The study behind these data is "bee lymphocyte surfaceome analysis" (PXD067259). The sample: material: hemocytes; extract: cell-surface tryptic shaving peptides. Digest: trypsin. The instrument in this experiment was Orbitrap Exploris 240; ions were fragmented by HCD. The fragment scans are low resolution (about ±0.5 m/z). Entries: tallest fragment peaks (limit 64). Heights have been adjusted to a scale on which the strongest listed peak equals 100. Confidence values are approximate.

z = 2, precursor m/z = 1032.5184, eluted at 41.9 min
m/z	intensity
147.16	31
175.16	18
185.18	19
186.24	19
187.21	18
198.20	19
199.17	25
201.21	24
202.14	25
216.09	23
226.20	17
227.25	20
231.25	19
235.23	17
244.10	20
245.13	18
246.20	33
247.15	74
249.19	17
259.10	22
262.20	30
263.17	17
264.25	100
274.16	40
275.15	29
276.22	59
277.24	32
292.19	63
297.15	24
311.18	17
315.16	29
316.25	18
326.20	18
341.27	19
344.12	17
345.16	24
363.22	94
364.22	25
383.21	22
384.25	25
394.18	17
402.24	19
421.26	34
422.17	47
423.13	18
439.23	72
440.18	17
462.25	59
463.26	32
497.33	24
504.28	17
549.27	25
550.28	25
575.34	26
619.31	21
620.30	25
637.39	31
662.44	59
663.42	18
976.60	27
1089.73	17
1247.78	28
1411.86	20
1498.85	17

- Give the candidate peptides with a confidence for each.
  QYFQSYGTINSISIVTDK, 0.99

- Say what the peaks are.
  y1 (147.16), y2-H2O (244.10), y2 (262.20), a2 (264.25), b2-H2O (274.16), b2 (292.19), y3-H2O (345.16), y3 (363.22), y3 isotope (364.22), b3-H2O (421.26), b3-NH3 (422.17), b3-NH3 isotope (423.13), b3 (439.23), b3 isotope (440.18), y4 (462.25), b4-H2O (549.27), b4-NH3 (550.28), y5 (575.34), b5-NH3 (637.39), y6 (662.44), y6 isotope (663.42), y9 (976.60), y10 (1089.73), y12 (1247.78)

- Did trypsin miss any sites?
  No site was missed.

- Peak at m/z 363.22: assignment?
  m/z 363.22 is labelled y3, which refers to the last 3 residues (TDK), charge 1+.